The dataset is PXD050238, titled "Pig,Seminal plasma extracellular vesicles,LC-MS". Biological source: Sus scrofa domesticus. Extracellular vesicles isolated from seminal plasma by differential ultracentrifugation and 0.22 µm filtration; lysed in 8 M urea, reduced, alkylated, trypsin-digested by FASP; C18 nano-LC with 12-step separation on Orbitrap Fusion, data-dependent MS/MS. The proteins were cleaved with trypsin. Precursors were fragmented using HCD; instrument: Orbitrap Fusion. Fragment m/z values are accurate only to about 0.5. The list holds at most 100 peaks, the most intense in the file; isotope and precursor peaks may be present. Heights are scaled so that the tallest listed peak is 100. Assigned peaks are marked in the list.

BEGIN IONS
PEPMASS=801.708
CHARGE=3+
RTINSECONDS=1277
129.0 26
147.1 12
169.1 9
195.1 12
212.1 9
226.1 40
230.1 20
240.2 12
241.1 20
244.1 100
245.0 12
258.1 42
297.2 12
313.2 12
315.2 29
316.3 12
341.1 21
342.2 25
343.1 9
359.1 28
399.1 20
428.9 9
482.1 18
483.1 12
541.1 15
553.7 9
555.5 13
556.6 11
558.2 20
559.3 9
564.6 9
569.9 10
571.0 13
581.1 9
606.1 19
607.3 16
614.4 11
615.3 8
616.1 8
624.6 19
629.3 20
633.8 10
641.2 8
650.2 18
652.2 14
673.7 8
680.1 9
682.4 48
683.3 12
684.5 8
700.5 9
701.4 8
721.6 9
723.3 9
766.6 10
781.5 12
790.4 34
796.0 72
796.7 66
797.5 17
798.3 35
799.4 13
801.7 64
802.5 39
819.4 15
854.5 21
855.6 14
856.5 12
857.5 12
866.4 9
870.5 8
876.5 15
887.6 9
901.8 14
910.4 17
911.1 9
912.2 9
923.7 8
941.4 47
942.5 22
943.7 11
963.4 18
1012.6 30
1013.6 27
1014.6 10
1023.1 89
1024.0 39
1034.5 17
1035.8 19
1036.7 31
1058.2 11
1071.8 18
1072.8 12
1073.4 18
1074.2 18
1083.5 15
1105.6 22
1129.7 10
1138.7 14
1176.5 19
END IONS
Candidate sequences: unknown
Observed mass: 2402.102 Da